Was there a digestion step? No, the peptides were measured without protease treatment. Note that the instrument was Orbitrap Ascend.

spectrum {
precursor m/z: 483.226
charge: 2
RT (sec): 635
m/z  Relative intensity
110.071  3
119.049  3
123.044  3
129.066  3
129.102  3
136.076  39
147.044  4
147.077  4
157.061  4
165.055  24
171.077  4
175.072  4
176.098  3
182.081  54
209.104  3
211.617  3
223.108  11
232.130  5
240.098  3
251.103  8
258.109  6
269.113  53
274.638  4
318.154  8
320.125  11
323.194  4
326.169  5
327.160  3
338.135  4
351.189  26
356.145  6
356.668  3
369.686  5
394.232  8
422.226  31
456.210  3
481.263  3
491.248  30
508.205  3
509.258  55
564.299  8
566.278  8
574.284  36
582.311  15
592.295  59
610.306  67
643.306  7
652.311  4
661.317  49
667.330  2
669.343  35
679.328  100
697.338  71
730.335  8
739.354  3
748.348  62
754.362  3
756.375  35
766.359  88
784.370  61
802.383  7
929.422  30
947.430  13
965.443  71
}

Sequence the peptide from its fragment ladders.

For precursor m/z 483.226 and charge 2+: neutral mass 964.437 Da.

The y-ion series, read from the C-terminus, with a start of 19.018 (water plus a proton):
y1 182.081: +163.063 = Y
y2 269.113: +87.032 = S
y3 356.145: +87.032 = S
MH+ exceeds the last y ion by 609.30, corresponding to unidentified residues

Stepping through the b ions from the N-terminus, beginning from a proton (1.007):
b? 351.189: +350.182 = unidentified residues
b? 422.226: +71.037 = A
b? 509.258: +87.032 = S
b? 610.306: +101.048 = T
b? 697.338: +87.032 = S
b? 784.370: +87.032 = S
MH+ - H2O - last b ion: 163.06 = Y

Putting the steps together: [350.182 Da]ASTSSY. This is not a full sequence.

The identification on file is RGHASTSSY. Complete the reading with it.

350.182 Da is RGH, whose residues add up to 350.181.
Calculated mass 964.436 Da; observed 964.437 Da.

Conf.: secure
Ion assignments:
mz,ion
110.071,immonium H
136.076,immonium Y
147.077,internal SS-CO
157.061,internal SS-H2O
175.072,internal SS
182.081,y1
209.104,internal HA
211.617,b4++
251.103,y2-H2O
269.113,y2
323.194,a3
338.135,y3-H2O
351.189,b3
356.145,y3
394.232,a4
422.226,b4
481.263,a5
491.248,b5-H2O
509.258,b5
582.311,a6
592.295,b6-H2O
610.306,b6
669.343,a7
679.328,b7-H2O
697.338,b7
756.375,a8
766.359,b8-H2O
784.370,b8
965.443,precursor